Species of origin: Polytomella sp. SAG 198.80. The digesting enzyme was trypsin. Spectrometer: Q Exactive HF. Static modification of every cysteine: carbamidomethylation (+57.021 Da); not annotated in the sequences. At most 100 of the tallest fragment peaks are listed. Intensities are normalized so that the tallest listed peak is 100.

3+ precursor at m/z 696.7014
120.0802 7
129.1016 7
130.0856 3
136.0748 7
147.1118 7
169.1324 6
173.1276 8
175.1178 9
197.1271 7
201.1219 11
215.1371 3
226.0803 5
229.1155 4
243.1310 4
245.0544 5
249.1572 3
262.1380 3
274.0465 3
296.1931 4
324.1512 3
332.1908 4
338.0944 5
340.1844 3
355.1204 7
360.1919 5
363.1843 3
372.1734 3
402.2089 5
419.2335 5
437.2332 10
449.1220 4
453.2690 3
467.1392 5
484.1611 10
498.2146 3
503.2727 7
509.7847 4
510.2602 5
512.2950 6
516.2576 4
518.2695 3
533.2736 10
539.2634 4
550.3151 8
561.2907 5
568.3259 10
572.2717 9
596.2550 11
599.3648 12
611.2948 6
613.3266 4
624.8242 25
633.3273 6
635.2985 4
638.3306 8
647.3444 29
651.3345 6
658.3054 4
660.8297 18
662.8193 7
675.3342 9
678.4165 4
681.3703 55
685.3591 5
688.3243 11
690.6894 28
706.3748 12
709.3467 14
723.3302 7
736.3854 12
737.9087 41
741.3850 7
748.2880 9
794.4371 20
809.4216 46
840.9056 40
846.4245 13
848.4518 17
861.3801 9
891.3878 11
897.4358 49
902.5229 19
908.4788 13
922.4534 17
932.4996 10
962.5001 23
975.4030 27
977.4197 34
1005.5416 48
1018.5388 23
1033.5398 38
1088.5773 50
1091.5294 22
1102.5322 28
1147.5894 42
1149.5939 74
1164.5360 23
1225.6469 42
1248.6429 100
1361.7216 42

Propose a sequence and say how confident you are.
QNEELLLTEGVRPVFTDK
P(correct): 0.99
Next best: none in contention

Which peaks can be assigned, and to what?
147.1118 -> y(1) | 262.1380 -> y(2) | 363.1843 -> y(3) | 510.2602 -> y(4) | 706.3748 -> y(6) | 509.7847 -> y(9) 2+ | 1147.5894 -> y(10) | 1248.6429 -> y(11) | 624.8242 -> y(11) 2+ | 1361.7216 -> y(12) | 681.3703 -> y(12) 2+ | 737.9087 -> y(13) 2+ | 794.4371 -> y(14) 2+ | 129.1016 -> y(1)-H2O | 130.0856 -> y(1)-NH3 | 226.0803 -> b(2)-NH3 | 355.1204 -> b(3)-NH3 | 484.1611 -> b(4)-NH3 | 596.2550 -> b(5)-H2O | 709.3467 -> b(6)-H2O | 962.5001 -> b(17)-H2O 2+ | 690.6894 -> prec-H2O 3+ | 372.1734 -> EEL internal | 120.0802 -> imm. F

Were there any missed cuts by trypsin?
Count: 0.

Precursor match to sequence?
Error -3.6 ppm vs. calculated m/z 696.7039.

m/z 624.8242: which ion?
What appears at m/z 624.8242 is y(11) 2+, namely the last 11 residues (TEGVRPVFTDK), charge 2+.